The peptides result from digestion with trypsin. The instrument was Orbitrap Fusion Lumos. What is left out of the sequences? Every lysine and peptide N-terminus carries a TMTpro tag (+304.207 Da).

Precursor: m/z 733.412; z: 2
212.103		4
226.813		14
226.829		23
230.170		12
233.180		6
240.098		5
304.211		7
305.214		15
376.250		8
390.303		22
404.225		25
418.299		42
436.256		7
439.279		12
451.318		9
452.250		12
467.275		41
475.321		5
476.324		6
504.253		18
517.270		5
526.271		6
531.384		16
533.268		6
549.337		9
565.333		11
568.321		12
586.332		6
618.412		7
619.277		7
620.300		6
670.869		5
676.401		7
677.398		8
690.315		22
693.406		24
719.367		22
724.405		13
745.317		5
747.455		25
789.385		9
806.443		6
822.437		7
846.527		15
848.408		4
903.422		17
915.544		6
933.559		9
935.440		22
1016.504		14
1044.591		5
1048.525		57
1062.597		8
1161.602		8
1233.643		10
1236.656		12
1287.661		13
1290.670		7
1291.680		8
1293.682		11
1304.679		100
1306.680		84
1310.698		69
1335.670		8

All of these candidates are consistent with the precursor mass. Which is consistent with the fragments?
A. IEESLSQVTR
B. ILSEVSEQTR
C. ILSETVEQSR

B, that is, ILSEVSEQTR.

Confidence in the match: 99%
Peak assignments:
1048.525: y9
418.299: b1
747.455: b4
404.225: y3
719.367: y6
935.440: y8
390.303: a1
531.384: b2
846.527: b5
305.214: cleaved tag
724.405: parent-H2O 2+
933.559: b6
1062.597: b7
618.412: b3
915.544: b6-H2O
620.300: y5
533.268: y4
1044.591: b7-H2O
848.408: y7
Likely also present: M[Oxidation]IQEQTMLNVADNSGAR/3 at m/z 733.37, with y5 504.253, b2 565.333, y6 619.277, y7 690.315, y8 789.385, b4 822.437, y9 903.422, y10 1016.504